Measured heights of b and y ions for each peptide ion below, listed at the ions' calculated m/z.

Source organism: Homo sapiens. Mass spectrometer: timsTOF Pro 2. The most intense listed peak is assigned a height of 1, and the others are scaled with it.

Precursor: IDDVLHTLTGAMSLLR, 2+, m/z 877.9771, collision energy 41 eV
344.145 <0.75> = b3
443.214 <0.19> = b4
556.298 <0.46> = b5
693.357 <0.70> = b6
747.418 <1.00> = y7
848.466 <0.18> = y8
1062.598 <0.75> = y10
1199.656 <0.89> = y11

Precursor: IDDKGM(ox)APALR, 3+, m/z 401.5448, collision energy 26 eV
359.240 <0.56> = y3
430.245 <0.46> = y8(2+)
456.293 <0.54> = y4
487.758 <0.84> = y9(2+)
527.330 <0.30> = y5
545.271 <0.72> = y10(2+)
674.365 <1.00> = y6
731.387 <0.14> = y7

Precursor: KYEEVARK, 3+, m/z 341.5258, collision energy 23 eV
292.166 <0.48> = b2
374.251 <0.97> = y3
421.208 <0.30> = b3
473.319 <0.47> = y4
602.362 <0.27> = y5
731.405 <1.00> = y6

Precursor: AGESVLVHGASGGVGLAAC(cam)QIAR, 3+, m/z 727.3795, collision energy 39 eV
246.156 <0.48> = y2
324.168 <0.44> = y5(2+)
345.140 <0.08> = b4
359.240 <0.18> = y3
359.687 <0.41> = y6(2+)
425.725 <0.66> = b9(2+)
487.299 <0.28> = y4
557.293 <0.61> = b6
558.303 <0.09> = y11(2+)
561.781 <0.19> = b13(2+)
611.315 <0.73> = b14(2+)
639.826 <0.47> = b15(2+)
647.329 <0.78> = y5
718.366 <0.76> = y6
762.889 <0.56> = y16(2+)
789.404 <1.00> = y7
793.420 <0.09> = b8
812.423 <0.45> = y17(2+)
902.488 <0.37> = y8
921.479 <0.36> = b10
959.509 <0.44> = y9
1008.511 <0.31> = b11
1026.536 <0.42> = y21(2+)
1055.047 <0.65> = y22(2+)
1058.578 <0.44> = y10
1122.554 <0.40> = b13
1278.644 <0.08> = b15
1387.711 <0.29> = y15
1391.728 <0.29> = b16
1533.802 <0.31> = b18

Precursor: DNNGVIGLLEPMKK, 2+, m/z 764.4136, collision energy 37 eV
230.077 <0.52> = b2
401.142 <0.42> = b4
500.210 <0.26> = b5
503.301 <0.88> = y4
613.294 <0.26> = b6
632.344 <0.88> = y5
670.315 <0.24> = b7
783.400 <0.52> = b8
858.512 <0.22> = y7
915.533 <0.92> = y8
1028.617 <1.00> = y9
1127.686 <0.84> = y10
1184.707 <0.22> = y11
1298.750 <0.20> = y12

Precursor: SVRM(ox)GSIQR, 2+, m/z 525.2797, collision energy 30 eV
490.244 <0.44> = b4
503.294 <0.38> = y4
547.266 <0.37> = b5
560.315 <1.00> = y5
634.298 <0.44> = b6
707.350 <0.26> = y6
747.382 <0.31> = b7
875.440 <0.25> = b8

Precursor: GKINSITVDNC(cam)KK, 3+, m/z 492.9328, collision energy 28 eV
275.208 <0.34> = y2
299.208 <0.14> = b3
332.658 <0.30> = y5(2+)
357.711 <0.21> = b7(2+)
382.192 <0.16> = y6(2+)
413.251 <0.18> = b4
432.716 <0.49> = y7(2+)
435.238 <0.67> = y3
489.258 <0.24> = y8(2+)
500.283 <0.73> = b5
532.774 <0.30> = y9(2+)
549.281 <0.86> = y4
589.795 <0.25> = y10(2+)
613.367 <0.29> = b6
646.337 <0.29> = y11(2+)
664.308 <0.78> = y5
714.414 <0.28> = b7
763.377 <0.60> = y6
864.424 <1.00> = y7
977.508 <0.04> = y8
1042.553 <0.20> = b10
1064.541 <0.04> = y9
1178.583 <0.08> = y10

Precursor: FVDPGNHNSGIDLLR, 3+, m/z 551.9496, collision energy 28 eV
401.287 <0.69> = y3
512.780 <0.55> = y9(2+)
516.314 <0.25> = y4
569.802 <0.28> = y10(2+)
598.313 <0.56> = y11(2+)
629.398 <0.44> = y5
646.839 <1.00> = y12(2+)
686.420 <0.61> = y6
704.352 <0.27> = y13(2+)
773.452 <0.11> = y7
887.495 <0.67> = y8
1024.553 <0.28> = y9

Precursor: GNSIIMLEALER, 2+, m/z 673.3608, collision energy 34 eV
259.104 <0.18> = b3
304.162 <0.29> = y2
372.188 <0.64> = b4
417.246 <0.21> = y3
485.272 <0.09> = b5
488.283 <0.32> = y4
617.325 <0.99> = y5
730.409 <0.40> = y6
861.450 <1.00> = y7
929.476 <0.23> = b9
974.534 <0.42> = y8
1042.560 <0.09> = b10
1087.618 <0.18> = y9
1174.650 <0.56> = y10

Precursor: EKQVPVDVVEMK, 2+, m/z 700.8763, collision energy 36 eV
258.145 <0.16> = b2
278.153 <0.14> = y2
386.203 <0.77> = b3
407.196 <0.26> = y3
485.272 <0.47> = b4
506.264 <0.20> = y4
582.325 <0.12> = b5
605.333 <0.28> = y5
681.393 <0.04> = b6
720.360 <0.25> = y6
796.420 <0.04> = b7
819.428 <0.07> = y7
895.488 <0.15> = b8
916.481 <1.00> = y8
994.557 <0.07> = b9
1015.549 <0.26> = y9
1123.599 <0.08> = b10
1143.608 <0.23> = y10
1254.640 <0.04> = b11